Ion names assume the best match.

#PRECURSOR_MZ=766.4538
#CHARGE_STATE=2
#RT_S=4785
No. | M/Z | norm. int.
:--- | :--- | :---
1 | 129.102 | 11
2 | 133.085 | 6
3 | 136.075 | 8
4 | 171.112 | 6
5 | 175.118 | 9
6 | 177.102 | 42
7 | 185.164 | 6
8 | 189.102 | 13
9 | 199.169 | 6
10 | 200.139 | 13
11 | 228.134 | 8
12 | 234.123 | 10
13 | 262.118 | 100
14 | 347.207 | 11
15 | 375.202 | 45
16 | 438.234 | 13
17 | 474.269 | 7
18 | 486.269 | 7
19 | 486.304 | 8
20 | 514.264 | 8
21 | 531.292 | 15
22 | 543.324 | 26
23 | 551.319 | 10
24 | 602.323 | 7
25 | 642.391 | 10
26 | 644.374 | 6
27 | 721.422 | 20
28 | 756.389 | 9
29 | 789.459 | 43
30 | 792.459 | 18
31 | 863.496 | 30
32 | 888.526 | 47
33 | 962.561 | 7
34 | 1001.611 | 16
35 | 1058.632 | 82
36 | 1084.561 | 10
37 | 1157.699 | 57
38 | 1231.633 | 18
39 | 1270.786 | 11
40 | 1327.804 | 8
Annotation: y1 +R (175.118) | y4 +PTL (486.304) | y5 +G (543.324) | y6 +V (642.391) | y7 +F (789.459) | y8 +V (888.526) | y9 +L (1001.611) | y10 +G (1058.632) | y11 +V (1157.699) | y12 +I (1270.786) | y13 +G (1327.804) | b2 +(cam)-FG (262.118) | b3 +I (375.202) | b4 +V (474.269) | b5 +G (531.292) | b6 +L (644.374) | a1 (177.102) | a2 (234.123) | a3 (347.207) | int. GI (171.112)
Putative peptide: (cam)-FGIVGLVFVGPTLR (fairly high)
Theoretical neutral mass: 1530.8922 Da
Mass error: +0.5 ppm
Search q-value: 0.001
From protein: Mitochondrial inner membrane protein Mpv17 (Mpv17, Q9V492)
Position in protein: 45-58
Taxon: Drosophila melanogaster
Order taken from the database: P11-L13

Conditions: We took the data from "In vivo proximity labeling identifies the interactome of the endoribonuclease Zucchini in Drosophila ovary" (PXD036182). Species: Drosophila melanogaster. Conditions of this sample: material: ovary; extract: streptavidin-enriched biotinylated peptides. Proteolysis was carried out with trypsin. Data were collected with HCD fragmentation on Orbitrap Eclipse.